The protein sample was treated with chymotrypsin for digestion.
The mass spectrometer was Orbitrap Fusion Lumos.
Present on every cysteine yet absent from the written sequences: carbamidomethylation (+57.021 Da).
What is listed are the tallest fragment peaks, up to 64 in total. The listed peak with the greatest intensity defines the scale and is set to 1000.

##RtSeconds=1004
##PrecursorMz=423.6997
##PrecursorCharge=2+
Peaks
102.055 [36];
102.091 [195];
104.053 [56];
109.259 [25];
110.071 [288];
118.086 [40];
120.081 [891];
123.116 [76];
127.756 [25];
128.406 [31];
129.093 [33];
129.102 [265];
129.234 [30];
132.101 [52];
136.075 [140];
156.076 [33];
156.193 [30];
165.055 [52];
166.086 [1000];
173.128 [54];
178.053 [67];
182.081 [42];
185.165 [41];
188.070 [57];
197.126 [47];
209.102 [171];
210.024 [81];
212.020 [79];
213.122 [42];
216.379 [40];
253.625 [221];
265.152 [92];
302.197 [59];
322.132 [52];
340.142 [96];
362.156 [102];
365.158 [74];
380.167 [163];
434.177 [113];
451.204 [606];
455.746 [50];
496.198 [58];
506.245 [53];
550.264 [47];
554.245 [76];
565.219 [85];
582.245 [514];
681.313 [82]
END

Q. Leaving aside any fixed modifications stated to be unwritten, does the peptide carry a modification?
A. Negative.

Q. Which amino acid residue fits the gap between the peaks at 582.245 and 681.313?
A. Gap 99.068: valine (V), residue mass 99.068.

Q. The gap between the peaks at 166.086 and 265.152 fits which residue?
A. The gap equals 99.066 and corresponds to valine (V), which has a residue mass of 99.068.

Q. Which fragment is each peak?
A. y1 (166.09), y2 (265.15), b3 (380.17), b4 (451.20), b5 (582.25), b6 (681.31), b3-H2O (362.16), b4-NH3 (434.18), b5-NH3 (565.22), int HA (209.10), int HAM (340.14), imm. M (104.05), imm. H (110.07), imm. F (120.08)

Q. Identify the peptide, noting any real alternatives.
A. NQHAMVF
Certainty: strong, 95%

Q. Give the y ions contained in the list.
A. y1 and y2.

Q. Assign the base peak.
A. The signal at m/z 166.086 is annotated y1: the last residue (F), charge 1+.

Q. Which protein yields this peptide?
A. Neutrophil gelatinase-associated lipocalin (LCN2, P80188), residues 136 to 142.

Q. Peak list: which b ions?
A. b3, b4, b5 and b6.